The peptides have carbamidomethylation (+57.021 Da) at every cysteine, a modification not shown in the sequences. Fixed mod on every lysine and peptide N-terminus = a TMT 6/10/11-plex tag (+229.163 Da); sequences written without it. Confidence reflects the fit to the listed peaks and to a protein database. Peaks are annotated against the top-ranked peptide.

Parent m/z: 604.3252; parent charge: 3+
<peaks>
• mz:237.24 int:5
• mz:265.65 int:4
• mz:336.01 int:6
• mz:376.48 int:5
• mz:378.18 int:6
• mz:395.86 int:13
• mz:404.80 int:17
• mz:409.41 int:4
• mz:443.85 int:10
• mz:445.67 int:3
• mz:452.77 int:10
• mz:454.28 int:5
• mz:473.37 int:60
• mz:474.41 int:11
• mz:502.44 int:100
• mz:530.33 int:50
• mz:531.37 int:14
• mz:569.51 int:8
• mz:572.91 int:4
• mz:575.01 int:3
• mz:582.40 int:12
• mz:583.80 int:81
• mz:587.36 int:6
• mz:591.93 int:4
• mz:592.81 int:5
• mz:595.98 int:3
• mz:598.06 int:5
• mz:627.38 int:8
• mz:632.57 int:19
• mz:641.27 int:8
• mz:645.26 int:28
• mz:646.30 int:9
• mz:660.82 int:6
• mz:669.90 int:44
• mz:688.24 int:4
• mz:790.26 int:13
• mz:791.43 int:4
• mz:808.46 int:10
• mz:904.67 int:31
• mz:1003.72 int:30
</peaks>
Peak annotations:
mz,ion
473.37,y2+
237.24,y2++
530.33,y3+
265.65,y3++
645.26,y4+
808.46,y5+
404.80,y5++
454.28,y6++
587.36,b3+
904.67,b6+
452.77,b6++
1003.72,b7+
502.44,b7++
583.80,b8++
641.27,b9++
669.90,b10++
627.38,y4-H2O+
443.85,b6-H2O++
575.01,b8-H2O++
632.57,b9-H2O++
660.82,b10-H2O++
474.41,y2+ M+1
531.37,y3+ M+1
646.30,y4+ M+1
Match: QTQTSEVYDGPK (confident)
Modified residues: only the fixed ones | Precursor mass error: +1.3 ppm | Intensity explained: 85% | Bonds covered: 6 of 11 | Species: Homo sapiens | Precursor neutral mass: 1809.954 Da

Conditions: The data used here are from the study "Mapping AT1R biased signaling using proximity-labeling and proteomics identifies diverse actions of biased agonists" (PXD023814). Species of origin: Homo sapiens. Protease used: trypsin. Acquired with CID fragmentation. Fragment masses are of low resolution, good to about 0.5 m/z.